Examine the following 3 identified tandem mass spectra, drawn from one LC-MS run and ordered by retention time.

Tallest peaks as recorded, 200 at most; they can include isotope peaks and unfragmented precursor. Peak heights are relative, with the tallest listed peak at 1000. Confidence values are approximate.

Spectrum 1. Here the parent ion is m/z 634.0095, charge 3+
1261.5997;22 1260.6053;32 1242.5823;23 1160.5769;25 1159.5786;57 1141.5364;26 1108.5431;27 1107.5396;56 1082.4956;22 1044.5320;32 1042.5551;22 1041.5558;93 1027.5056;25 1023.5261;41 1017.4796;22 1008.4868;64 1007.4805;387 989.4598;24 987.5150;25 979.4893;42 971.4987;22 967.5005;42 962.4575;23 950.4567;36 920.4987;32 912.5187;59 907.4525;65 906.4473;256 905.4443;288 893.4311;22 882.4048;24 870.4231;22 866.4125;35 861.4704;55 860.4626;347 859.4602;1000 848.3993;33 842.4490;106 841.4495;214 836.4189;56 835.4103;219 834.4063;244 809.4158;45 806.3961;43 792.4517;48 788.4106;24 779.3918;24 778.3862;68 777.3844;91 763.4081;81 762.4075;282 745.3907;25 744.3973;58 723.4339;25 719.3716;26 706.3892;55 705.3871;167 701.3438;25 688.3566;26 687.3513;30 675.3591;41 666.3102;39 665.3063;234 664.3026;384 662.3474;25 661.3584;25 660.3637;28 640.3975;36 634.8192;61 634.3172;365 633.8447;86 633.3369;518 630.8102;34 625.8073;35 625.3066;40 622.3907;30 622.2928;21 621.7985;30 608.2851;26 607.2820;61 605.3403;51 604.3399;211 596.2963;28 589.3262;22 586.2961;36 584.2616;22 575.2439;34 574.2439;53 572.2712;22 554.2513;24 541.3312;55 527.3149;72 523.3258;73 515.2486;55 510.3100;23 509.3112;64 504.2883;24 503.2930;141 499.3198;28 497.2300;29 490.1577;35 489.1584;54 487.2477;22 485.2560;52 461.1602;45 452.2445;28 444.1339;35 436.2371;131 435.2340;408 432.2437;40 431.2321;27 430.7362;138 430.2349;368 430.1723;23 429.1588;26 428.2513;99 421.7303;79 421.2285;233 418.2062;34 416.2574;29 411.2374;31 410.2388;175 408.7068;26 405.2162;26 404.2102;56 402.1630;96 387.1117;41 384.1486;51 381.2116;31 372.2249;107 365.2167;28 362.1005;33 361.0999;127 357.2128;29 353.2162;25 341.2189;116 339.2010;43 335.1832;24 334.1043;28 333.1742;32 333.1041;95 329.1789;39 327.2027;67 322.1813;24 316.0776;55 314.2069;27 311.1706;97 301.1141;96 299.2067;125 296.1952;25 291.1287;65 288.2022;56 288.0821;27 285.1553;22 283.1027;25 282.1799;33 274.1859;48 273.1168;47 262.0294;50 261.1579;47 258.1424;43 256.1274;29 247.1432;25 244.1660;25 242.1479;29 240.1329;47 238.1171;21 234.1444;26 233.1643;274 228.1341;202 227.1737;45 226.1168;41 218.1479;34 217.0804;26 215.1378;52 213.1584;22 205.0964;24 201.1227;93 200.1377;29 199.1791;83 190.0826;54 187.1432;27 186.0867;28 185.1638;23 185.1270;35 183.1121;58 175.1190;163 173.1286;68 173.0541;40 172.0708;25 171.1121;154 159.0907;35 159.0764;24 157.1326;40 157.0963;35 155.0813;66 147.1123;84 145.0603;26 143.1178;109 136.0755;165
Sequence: VAGVTVLTN[+0.9840]GQPGTTSQIR
Estimated confidence: highly likely
Calculated monoisotopic mass: 1899.0062 Da
Intensity explained: 45%
Bond coverage: 17 of 18
Source protein: TonB-dependent receptor (V1I91_14010, A0ABU7IW86)
Stretches of unproven order: V1-A2
Peak labels:
143.1178: a2
145.0603: internal N[+0.9840]G-CO
155.0813: internal PG
157.0963: internal GV
159.0764: internal GT
171.1121: b2
173.0541: internal N[+0.9840]G
173.1286: internal VT-CO
175.1190: y1
183.1121: internal VT-H2O
185.1638: internal VL-CO
186.0867: internal GQ
187.1432: internal LT-CO
200.1377: a3
201.1227: internal VT
213.1584: internal VL
215.1378: internal LT
217.0804: internal TN[+0.9840]
226.1168: internal QP
228.1341: b3
238.1171: internal PGT-H2O
240.1329: internal GVT-H2O
242.1479: internal QI
256.1274: internal PGT
258.1424: internal GVT
288.2022: y2
296.1952: internal TVL-H2O
299.2067: a4
301.1141: internal N[+0.9840]GQ
311.1706: internal SQI-H2O
314.2069: internal TVL
327.2027: b4
329.1789: internal SQI
357.2128: internal GVTV
402.1630: internal TN[+0.9840]GQ
410.2388: b5-H2O
416.2574: y3
421.2285: y8-H2O²⁺
421.7303: y8-H2O²⁺+i
428.2513: b5
430.2349: y8²⁺
430.7362: y8²⁺+i
485.2560: y9-H2O²⁺
499.3198: a6
503.2930: y4
509.3112: b6-H2O
510.3100: b6-H2O+i
527.3149: b6
604.3399: y5
605.3403: y5+i
621.7985: y12-H2O²⁺
622.3907: b7-H2O
630.8102: y12²⁺
640.3975: b7
687.3513: y13²⁺
705.3871: y6
706.3892: y6+i
723.4339: b8-H2O
744.3973: y7-H2O
745.3907: y7-NH3
762.4075: y7
763.4081: y7+i
841.4495: y8-H2O
842.4490: y8-H2O+i
859.4602: y8
860.4626: y8+i
861.4704: y8+2i
987.5150: y9
1027.5056: y10-NH3
1041.5558: b11
1042.5551: b11+i
1044.5320: y10
1159.5786: y11
1160.5769: y11+i
1260.6053: y12
1261.5997: y12+i

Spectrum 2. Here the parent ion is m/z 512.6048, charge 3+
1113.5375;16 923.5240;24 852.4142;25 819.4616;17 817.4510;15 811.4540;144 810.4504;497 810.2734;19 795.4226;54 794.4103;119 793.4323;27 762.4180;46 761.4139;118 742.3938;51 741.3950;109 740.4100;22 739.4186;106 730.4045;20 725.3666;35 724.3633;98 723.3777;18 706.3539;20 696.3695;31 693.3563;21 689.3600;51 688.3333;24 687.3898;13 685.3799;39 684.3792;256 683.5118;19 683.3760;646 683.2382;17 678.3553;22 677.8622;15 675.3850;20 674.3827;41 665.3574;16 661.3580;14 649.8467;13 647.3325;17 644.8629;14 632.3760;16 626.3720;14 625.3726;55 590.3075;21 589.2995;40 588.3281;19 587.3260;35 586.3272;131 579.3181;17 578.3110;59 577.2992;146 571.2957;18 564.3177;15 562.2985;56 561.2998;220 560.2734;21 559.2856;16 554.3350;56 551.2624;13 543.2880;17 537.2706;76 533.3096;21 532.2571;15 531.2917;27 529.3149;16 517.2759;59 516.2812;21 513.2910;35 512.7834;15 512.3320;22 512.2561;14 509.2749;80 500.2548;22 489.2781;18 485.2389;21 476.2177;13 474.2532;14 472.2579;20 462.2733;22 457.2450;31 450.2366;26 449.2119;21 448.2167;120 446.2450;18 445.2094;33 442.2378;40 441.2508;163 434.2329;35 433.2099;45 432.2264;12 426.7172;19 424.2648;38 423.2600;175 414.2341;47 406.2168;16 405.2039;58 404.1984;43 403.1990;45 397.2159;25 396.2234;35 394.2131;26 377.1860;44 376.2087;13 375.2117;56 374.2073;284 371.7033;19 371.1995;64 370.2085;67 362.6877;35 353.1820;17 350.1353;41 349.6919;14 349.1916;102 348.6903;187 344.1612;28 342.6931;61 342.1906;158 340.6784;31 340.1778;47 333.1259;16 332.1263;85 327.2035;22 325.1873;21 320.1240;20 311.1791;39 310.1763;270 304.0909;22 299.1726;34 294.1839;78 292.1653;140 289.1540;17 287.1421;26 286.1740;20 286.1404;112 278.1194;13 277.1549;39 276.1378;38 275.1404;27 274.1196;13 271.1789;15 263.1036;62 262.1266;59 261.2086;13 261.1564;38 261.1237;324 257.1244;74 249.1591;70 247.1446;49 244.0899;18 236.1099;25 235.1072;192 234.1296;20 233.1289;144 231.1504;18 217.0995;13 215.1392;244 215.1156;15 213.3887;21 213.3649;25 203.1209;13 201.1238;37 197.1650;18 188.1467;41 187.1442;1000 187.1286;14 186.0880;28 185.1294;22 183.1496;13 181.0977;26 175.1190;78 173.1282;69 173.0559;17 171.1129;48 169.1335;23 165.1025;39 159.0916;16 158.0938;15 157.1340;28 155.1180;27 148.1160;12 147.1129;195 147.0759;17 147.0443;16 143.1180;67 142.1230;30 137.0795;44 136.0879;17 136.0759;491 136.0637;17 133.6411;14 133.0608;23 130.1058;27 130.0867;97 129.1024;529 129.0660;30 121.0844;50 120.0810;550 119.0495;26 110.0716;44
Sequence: YKLGDFQPYLYK picked at isotope +1
Estimated confidence: almost certain
Calculated monoisotopic mass: 1533.7868 Da
Intensity explained: 41%
Bond coverage: 9 of 11
Stretches of unproven order: Y1-K2, L3-G4
Peak labels:
120.0810: imm F
121.0844: imm F+i
129.1024: y1-H2O
130.0867: y1-NH3
130.1058: y1-H2O+i
136.0759: imm Y
137.0795: imm Y+i
147.0759: y2-NH3²⁺
147.1129: y1
148.1160: y1+i
275.1404: b2-NH3
286.1404: internal LGD
287.1421: internal LGD+i
289.1540: b5²⁺
292.1653: b2
310.1763: y2
311.1791: y2+i
320.1240: internal GDF
342.1906: y5²⁺
342.6931: y5²⁺+i
362.6877: b6²⁺
374.2073: internal PYL
375.2117: internal PYL+i
406.2168: y6²⁺
414.2341: internal KLGD
423.2600: y3
424.2648: y3+i
426.7172: b7²⁺
433.2099: internal LGDF
462.2733: b4
537.2706: y8²⁺
559.2856: b5-H2O
560.2734: b5-NH3
577.2992: b5
586.3272: y4
587.3260: y4+i
588.3281: y4+2i
677.8622: y11-NH3²⁺
683.3760: y5
684.3792: y5+i
685.3799: y5+2i
696.3695: a6
706.3539: b6-H2O
724.3633: b6
725.3666: b6+i
794.4103: y6-NH3
1113.5375: y9-NH3

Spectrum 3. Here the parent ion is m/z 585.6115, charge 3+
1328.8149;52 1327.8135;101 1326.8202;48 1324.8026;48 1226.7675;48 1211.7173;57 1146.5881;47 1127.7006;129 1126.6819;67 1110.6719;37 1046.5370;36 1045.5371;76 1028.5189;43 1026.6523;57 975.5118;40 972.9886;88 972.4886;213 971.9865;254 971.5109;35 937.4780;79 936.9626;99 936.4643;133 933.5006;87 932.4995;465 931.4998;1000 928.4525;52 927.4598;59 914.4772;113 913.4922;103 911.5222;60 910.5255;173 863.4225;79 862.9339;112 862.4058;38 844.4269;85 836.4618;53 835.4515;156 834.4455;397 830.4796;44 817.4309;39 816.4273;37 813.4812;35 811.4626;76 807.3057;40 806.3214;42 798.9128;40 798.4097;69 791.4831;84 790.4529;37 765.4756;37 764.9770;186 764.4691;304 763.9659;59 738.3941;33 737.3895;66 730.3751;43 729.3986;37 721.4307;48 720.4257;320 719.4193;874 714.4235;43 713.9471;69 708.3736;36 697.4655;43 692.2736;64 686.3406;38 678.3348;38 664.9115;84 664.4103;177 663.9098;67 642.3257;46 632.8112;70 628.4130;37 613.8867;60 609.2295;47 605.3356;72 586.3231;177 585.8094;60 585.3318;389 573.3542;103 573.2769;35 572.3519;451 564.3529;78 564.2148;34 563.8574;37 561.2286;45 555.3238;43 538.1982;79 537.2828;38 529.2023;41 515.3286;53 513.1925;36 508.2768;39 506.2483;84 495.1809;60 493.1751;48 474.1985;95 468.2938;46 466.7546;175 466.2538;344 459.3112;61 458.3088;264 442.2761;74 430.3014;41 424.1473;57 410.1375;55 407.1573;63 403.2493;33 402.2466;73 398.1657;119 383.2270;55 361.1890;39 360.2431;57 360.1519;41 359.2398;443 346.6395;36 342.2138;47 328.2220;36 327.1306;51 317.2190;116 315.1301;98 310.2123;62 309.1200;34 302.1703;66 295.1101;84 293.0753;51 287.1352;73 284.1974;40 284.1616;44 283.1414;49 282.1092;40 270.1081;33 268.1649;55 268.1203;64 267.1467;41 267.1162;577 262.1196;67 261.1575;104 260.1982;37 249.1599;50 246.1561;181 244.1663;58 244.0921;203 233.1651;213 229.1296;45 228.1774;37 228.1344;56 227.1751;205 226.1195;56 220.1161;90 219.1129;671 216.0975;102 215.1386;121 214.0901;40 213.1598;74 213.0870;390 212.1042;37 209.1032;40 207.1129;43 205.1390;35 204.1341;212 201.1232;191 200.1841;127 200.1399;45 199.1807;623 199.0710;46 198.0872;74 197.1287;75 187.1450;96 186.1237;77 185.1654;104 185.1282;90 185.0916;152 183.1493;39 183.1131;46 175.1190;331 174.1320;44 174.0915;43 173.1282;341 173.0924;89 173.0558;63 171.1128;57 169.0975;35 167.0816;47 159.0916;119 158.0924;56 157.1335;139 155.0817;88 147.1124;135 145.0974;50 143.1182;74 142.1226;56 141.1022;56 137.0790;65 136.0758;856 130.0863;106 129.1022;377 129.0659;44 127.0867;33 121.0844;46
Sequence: YMN[+0.9840]GAATNPDFNVLAR
Estimated confidence: almost certain
Calculated monoisotopic mass: 1753.8094 Da
Intensity explained: 40%
Bond coverage: 13 of 15
Stretches of unproven order: Y1-M2, G4-A5
Peak labels:
136.0758: imm Y
137.0790: imm Y+i
158.0924: y1-NH3
175.1190: y1
229.1296: y2-NH3
244.0921: internal N[+0.9840]GA
246.1561: y2
267.1162: a2
268.1203: a2+i
284.1974: internal VLA
287.1352: internal ATN
295.1101: b2
315.1301: internal N[+0.9840]GAA
327.1306: internal NPD
342.2138: y3-NH3
359.2398: y3
360.2431: y3+i
361.1890: internal FNV
410.1375: b3
458.3088: y4
459.3112: y4+i
466.2538: y8²⁺
466.7546: y8²⁺+i
474.1985: internal NPDF
538.1982: b5
555.3238: y5-NH3
572.3519: y5
573.3542: y5+i
609.2295: b6
692.2736: b7-H2O
719.4193: y6
720.4257: y6+i
721.4307: y6+2i
806.3214: b8-H2O
807.3057: b8-NH3
834.4455: y7
835.4515: y7+i
836.4618: y7+2i
913.4922: y8-H2O
914.4772: y8-NH3
931.4998: y8
932.4995: y8+i
933.5006: y8+2i
1028.5189: y9-NH3
1045.5371: y9
1046.5370: y9+i
1146.5881: y10

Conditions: The sample was sourced from Maribacter sp. MAR_2009_72. Experimental condition: strain: MAR_2009_72 (DSM 29384); material: cells; medium: HaHa_100V with 0.3 g/L casamino acids; treatment: galactose; dose: 2 g/L; time: harvest at OD600 0.25. The proteins were cleaved with trypsin. How were the spectra acquired? On Q Exactive HF, using HCD.